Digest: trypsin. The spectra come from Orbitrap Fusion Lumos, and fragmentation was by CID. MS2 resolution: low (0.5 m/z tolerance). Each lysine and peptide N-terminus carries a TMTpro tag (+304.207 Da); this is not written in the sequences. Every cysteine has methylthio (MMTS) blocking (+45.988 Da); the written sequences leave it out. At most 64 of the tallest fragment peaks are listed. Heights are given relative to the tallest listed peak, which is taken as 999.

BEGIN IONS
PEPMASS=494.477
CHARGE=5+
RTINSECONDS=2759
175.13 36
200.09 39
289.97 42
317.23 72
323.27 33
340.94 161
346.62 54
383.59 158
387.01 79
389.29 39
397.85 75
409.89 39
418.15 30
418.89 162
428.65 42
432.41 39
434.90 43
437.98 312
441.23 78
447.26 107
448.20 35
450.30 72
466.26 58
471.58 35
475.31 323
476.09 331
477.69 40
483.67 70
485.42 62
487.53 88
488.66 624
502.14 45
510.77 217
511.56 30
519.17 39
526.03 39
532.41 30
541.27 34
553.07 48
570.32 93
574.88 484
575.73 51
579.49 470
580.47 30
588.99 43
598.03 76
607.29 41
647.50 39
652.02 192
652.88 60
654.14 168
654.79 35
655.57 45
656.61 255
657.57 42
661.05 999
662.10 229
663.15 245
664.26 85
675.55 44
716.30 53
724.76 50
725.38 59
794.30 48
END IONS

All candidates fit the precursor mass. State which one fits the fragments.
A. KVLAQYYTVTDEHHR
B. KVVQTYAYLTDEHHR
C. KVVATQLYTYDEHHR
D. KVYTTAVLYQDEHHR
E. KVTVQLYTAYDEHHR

Best fit: A
b and y ions matched: 16 for A, 9 for B, 6 for C, 3 for D and 8 for E.

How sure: 99%
Assignments:
* 175.13 = y1
* 418.89 = b2^2
* 447.26 = y7^2
* 475.31 = b3^2
* 510.77 = b4^2
* 570.32 = y9-H2O^2
* 574.88 = b5^2
* 579.49 = y9^2
* 652.02 = y10-H2O^2
* 656.61 = b6^2
* 661.05 = y10^2
* 794.30 = y6